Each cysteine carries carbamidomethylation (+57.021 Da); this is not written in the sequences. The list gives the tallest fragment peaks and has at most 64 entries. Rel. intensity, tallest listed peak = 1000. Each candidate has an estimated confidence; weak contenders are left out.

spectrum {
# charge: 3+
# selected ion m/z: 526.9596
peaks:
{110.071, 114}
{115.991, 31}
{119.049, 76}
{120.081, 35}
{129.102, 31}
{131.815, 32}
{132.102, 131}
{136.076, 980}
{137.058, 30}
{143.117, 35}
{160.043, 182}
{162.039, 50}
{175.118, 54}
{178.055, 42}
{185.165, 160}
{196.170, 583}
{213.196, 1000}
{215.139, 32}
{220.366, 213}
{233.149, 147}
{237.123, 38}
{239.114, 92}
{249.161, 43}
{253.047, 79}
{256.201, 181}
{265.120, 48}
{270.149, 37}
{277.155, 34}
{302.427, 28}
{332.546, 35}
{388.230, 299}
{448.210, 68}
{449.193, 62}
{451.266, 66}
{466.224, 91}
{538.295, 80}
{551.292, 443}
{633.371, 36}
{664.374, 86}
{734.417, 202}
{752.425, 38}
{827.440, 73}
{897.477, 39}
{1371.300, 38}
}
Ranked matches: {"HTVISLTYIYGVGR": 0.99}
Theoretical neutral mass: 1577.8566 Da | Explained intensity: 45% | Backbone bonds with an ion: 8 of 13 | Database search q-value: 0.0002 | Neutral mass: 1577.857 Da | Stretches of unproven order: H1-T2, V3-I4, L6-T7, G11-G13
Peak labels: 110.071 immonium H, 136.076 immonium Y, 175.118 y(1), 215.139 LT internal, 237.123 TY-CO internal, 239.114 b(2), 249.161 YI-CO internal, 265.120 TY internal, 277.155 YI internal, 388.230 y(4), 451.266 b(4), 538.295 b(5), 551.292 y(5), 633.371 b(6)-H2O, 664.374 y(6), 734.417 b(7)-H2O, 752.425 b(7), 827.440 y(7), 897.477 b(8)-H2O

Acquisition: Proteolytic enzyme: trypsin. For these measurements the instrument was Orbitrap Fusion. The software merged each recognised isotope cluster into one peak at charge 1.